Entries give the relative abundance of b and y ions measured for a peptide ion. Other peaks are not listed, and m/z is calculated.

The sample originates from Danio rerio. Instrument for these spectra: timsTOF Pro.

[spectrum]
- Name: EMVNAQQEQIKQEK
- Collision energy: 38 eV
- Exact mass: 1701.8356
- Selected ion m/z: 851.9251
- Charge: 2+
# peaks
261.090,87 (b2)
276.155,98 (y2)
360.159,25 (b3)
404.214,100 (y3)
474.202,83 (b4)
532.309,94 (y4)
545.239,87 (b5)
645.393,72 (y5)
673.297,57 (b6)
773.452,21 (y6)
801.356,57 (b7)
902.494,87 (y7)
930.399,45 (b8)
1030.553,47 (y8)
1058.457,34 (b9)
1158.611,53 (y9)
1229.648,17 (y10)
1343.691,17 (y11)

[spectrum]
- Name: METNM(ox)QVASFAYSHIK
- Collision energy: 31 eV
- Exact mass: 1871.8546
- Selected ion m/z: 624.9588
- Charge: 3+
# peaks
261.090,44 (b2)
362.138,61 (b3)
433.232,52 (y7^2)
476.181,55 (b4)
476.748,48 (y8^2)
484.288,97 (y4)
623.216,34 (b5)
647.351,100 (y5)
718.388,56 (y6)
751.275,44 (b6)
806.893,52 (y14^2)
865.457,42 (y7)
871.414,82 (y15^2)
921.380,16 (b8)
952.489,34 (y8)
1023.526,18 (y9)
1122.594,61 (y10)

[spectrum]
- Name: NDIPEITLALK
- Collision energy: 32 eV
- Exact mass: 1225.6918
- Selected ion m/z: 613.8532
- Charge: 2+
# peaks
230.077,15 (b2)
260.197,3 (y2)
331.234,5 (y3)
343.161,26 (b3)
440.214,1 (b4)
444.318,5 (y4)
545.366,4 (y5)
569.257,1 (b5)
658.450,8 (y6)
682.341,1 (b6)
783.388,1 (b7)
787.492,3 (y7)
884.545,100 (y8)
896.472,1 (b8)
967.509,1 (b9)
997.629,3 (y9)
1112.656,1 (y10)

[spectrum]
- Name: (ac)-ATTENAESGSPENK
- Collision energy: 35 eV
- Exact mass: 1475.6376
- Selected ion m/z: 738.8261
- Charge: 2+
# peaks
261.156,41 (y2)
316.150,48 (b3)
390.198,43 (y3)
445.193,39 (b4)
487.251,100 (y4)
559.236,57 (b5)
574.283,48 (y5)
630.273,54 (b6)
631.305,73 (y6)
718.337,69 (y7)
759.316,19 (b7)
847.379,32 (y8)
903.369,19 (b9)
918.416,32 (y9)
990.401,18 (b10)
1032.459,34 (y10)
1087.454,23 (b11)
1161.502,22 (y11)
1262.550,8 (y12)

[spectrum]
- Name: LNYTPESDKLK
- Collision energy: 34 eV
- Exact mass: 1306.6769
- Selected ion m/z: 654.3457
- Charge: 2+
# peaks
228.134,27 (b2)
260.197,10 (y2)
388.292,36 (y3)
391.198,55 (b3)
492.245,63 (b4)
503.319,12 (y4)
589.298,28 (b5)
590.351,68 (y5)
718.341,14 (b6)
719.393,20 (y6)
805.373,5 (b7)
816.446,100 (y7)
917.494,18 (y8)
1048.495,18 (b9)
1080.557,6 (y9)
1161.579,5 (b10)
1194.600,23 (y10)

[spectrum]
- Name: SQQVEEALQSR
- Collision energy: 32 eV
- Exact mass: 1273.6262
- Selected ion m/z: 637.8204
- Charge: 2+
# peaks
344.156,100 (b3)
390.210,25 (y3)
443.225,31 (b4)
503.294,44 (y4)
572.267,44 (b5)
574.331,39 (y5)
703.373,93 (y6)
832.416,44 (y7)
885.431,7 (b8)
931.484,21 (y8)
1059.543,17 (y9)